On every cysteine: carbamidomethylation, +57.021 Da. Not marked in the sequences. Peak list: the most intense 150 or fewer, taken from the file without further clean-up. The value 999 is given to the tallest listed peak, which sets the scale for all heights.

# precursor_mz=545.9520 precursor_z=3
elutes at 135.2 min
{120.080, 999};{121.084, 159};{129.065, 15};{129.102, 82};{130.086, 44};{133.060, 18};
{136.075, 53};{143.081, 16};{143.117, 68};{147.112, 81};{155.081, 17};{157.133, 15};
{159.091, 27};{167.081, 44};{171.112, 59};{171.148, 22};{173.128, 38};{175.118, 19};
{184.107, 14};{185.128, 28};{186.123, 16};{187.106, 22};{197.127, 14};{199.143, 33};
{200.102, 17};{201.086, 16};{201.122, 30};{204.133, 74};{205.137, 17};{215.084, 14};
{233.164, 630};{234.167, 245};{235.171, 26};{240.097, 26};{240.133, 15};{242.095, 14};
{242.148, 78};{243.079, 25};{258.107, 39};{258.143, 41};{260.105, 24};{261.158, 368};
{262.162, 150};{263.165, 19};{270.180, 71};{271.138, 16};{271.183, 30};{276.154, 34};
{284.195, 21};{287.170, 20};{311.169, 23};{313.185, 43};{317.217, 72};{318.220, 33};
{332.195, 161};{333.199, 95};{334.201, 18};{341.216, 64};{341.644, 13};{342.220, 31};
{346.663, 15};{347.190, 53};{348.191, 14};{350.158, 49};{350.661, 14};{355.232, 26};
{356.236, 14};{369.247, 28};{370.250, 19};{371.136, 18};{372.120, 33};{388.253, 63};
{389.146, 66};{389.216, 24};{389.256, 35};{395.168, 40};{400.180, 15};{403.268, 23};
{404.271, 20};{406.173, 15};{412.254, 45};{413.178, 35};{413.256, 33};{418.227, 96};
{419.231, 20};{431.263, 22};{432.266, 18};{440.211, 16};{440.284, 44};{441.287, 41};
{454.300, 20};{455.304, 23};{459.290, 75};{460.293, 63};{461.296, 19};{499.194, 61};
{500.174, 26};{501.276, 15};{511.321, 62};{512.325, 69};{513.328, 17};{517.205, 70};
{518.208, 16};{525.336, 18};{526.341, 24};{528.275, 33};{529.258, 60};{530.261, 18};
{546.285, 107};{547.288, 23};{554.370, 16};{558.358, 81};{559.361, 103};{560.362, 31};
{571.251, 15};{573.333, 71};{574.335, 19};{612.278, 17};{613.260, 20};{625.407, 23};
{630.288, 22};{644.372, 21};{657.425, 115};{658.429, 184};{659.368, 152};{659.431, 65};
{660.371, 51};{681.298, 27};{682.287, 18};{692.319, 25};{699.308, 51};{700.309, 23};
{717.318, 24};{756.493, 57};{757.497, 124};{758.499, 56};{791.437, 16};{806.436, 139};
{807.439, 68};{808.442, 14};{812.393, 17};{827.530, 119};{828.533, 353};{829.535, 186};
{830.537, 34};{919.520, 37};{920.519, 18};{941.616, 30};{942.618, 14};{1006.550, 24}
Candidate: QMEQISLFLQAAEK
Confidence in the match: confident
Modifications: none; Formula: C72H118N18O23S; Calculated mass: 1634.8338 Da; Intensity explained: 33%; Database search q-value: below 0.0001; Neutral mass: 1634.834 Da; Order not fixed by the main ion series: Q1-M2, L9-Q10
Annotated peaks: [(147.112, "y1"), (276.154, "y2"), (347.190, "y3"), (418.227, "y4"), (659.368, "y6"), (806.436, "y7"), (919.520, "y8"), (1006.550, "y9"), (260.105, "b2"), (389.146, "b3"), (517.205, "b4"), (630.288, "b5"), (717.318, "b6"), (129.102, "y1-H2O"), (130.086, "y1-NH3"), (258.143, "y2-H2O"), (528.275, "y5-H2O"), (529.258, "y5-NH3"), (242.095, "b2-H2O"), (243.079, "b2-NH3"), (371.136, "b3-H2O"), (372.120, "b3-NH3"), (499.194, "b4-H2O"), (500.174, "b4-NH3"), (612.278, "b5-H2O"), (613.260, "b5-NH3"), (699.308, "b6-H2O"), (812.393, "b7-H2O"), (271.138, "internal QAA"), (313.185, "internal LQA"), (348.191, "internal SLF"), (389.216, "internal FLQ"), (400.180, "internal QAAE"), (120.080, "Imm-F"), (121.084, "Imm-F 13C"), (419.231, "y4 13C"), (518.208, "b4 13C"), (530.261, "y5-NH3 13C"), (660.371, "y6 13C"), (700.309, "b6-H2O 13C"), (807.439, "y7 13C"), (808.442, "y7 13C2"), (920.519, "y8 13C")]

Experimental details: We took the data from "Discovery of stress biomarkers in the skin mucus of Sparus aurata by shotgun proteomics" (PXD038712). Organism(s): Sparus aurata. Recorded for this sample: material: skin mucus; treatment: hypoxia. The protein sample was treated with trypsin for digestion. Mass spectrometer: Q Exactive.